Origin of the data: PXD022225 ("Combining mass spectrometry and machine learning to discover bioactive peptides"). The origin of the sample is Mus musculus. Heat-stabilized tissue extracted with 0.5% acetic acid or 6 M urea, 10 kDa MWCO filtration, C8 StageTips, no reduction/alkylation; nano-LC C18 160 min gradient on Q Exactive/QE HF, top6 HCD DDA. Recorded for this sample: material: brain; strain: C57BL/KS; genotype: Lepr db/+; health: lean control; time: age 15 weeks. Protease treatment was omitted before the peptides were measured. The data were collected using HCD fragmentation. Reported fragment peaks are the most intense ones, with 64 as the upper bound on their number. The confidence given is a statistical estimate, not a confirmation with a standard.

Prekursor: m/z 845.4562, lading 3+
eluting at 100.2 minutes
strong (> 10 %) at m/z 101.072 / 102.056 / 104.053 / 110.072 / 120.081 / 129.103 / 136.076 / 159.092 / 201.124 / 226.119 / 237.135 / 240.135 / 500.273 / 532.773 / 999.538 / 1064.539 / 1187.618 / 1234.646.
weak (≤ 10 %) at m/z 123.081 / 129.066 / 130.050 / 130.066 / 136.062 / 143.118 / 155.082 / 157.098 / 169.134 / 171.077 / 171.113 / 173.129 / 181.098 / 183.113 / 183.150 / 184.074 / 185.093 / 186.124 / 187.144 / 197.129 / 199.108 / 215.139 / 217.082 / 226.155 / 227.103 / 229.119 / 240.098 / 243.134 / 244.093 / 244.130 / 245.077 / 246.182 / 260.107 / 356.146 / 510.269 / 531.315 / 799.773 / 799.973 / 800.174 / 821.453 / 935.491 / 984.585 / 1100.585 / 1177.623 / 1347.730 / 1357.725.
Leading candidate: [-17.0265]-QELRPTLNELGISTPEELGLDKV, secure
Mods: cyclisation to pyroglutamate on the N-terminus
Elemental formula: C111H184N28O39
Calculated mass: 2533.3275 Da
Error: +7.6 ppm
Share of listed intensity explained: 28%
Backbone bonds with an ion: 11 of 22
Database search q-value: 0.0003
Source protein: Cytochrome c oxidase subunit 5A, mitochondrial (Cox5a, P12787)
Position in protein: 124-146
Protein's organism: Mus musculus
Precursor neutral mass: 2533.347 Da
Ion assignments: 101.072 is Q immonium; 102.056 is E immonium; 246.182 is y2; 356.146 is PEE internal; 500.273 is y9^2+; 510.269 is b4; 531.315 is y5; 532.773 is b9^2+; 821.453 is b7; 935.491 is b8; 999.538 is y9; 1064.539 is b9; 1100.585 is y10; 1177.623 is b10; 1187.618 is y11; 1234.646 is b11; 1347.730 is b12; 1357.725 is y13